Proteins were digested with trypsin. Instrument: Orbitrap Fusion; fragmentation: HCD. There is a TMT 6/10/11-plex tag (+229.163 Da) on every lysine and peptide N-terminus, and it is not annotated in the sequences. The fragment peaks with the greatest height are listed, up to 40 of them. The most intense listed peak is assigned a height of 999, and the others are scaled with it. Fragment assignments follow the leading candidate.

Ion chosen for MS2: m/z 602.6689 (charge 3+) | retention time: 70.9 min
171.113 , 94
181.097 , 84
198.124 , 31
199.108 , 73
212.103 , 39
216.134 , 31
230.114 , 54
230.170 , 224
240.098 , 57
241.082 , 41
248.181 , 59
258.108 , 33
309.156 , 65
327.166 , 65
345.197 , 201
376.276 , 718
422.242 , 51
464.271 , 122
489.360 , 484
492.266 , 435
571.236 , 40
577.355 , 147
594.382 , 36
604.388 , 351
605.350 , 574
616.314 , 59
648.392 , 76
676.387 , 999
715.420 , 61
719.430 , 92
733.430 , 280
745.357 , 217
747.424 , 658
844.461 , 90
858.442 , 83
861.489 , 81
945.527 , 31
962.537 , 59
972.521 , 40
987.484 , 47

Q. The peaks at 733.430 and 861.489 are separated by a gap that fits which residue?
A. That is a gap of 128.059, so it matches glutamine (Q) (residue mass 128.059).

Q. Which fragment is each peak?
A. 376.276 -> y1 +K, 489.360 -> y2 +I, 604.388 -> y3 +D, 733.430 -> y4 +E, 861.489 -> y5 +Q, 962.537 -> y6 +T, 345.197 -> b1 +D, 492.266 -> b2 +F, 605.350 -> b3 +I, 676.387 -> b4 +A, 747.424 -> b5 +A, 945.527 -> b7 +PT, 715.420 -> y4-H2O, 422.242 -> y5-H2O++, 464.271 -> a2, 577.355 -> a3, 648.392 -> a4, 719.430 -> a5, 171.113 -> int. PT-CO, 181.097 -> int. PT-H2O, 199.108 -> int. PT, 212.103 -> int. TQ-H2O, 230.114 -> int. TQ, 240.098 -> int. QE-H2O, 258.108 -> int. QE, 309.156 -> int. PTQ-H2O, 327.166 -> int. PTQ, 571.236 -> int. PTQED, 230.170 -> tag ion

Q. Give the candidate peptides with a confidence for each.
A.
1) DFIAAPTQEDIK - fairly confident

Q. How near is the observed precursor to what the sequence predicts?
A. Expected m/z 602.6732; deviation -7.1 ppm.

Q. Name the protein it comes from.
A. Neutral ceramidase (CDase, Q9VA70), residues 416 to 427.

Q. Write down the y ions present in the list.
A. y1, y2, y3, y4, y5 and y6.

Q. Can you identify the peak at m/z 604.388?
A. Ion y3 is the peak at m/z 604.388: the last 3 residues (DIK), charge 1+.